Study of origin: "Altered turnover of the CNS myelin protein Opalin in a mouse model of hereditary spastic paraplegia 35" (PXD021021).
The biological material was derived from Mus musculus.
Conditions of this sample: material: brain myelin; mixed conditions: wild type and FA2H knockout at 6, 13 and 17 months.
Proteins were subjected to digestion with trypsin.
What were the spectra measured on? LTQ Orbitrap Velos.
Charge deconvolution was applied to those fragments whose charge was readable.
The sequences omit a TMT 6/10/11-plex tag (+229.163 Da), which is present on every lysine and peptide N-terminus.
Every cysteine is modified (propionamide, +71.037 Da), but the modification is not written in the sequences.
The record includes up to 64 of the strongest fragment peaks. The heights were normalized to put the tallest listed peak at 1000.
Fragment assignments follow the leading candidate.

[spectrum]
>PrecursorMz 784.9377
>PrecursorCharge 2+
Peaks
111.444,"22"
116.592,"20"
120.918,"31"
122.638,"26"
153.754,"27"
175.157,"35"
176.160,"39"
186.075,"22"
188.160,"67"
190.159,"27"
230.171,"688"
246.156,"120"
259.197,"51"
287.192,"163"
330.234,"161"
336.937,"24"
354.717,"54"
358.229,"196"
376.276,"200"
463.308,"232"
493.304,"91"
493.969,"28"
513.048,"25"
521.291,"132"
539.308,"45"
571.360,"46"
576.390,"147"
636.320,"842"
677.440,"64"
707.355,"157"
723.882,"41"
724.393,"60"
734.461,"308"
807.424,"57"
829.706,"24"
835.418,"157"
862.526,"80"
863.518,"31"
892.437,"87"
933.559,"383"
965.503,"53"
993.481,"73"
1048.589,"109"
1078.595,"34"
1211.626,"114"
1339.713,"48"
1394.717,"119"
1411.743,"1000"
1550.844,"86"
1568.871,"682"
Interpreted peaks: 230.171: whole tag, 259.197: a1, 287.192: b1, 330.234: a2, 358.229: b2, 376.276: y1, 463.308: y2, 521.291: b3, 576.390: y3, 636.320: b4, 677.440: y4, 707.355: b5, 734.461: y5, 807.424: a6, 835.418: b6, 862.526: y6, 892.437: b7, 933.559: y7, 993.481: b8, 1048.589: y8, 1568.871: parent
Assignment: GAYDAQGTLSK
Confidence: near certain
Bond coverage: 10 of 10
Order taken from the database: none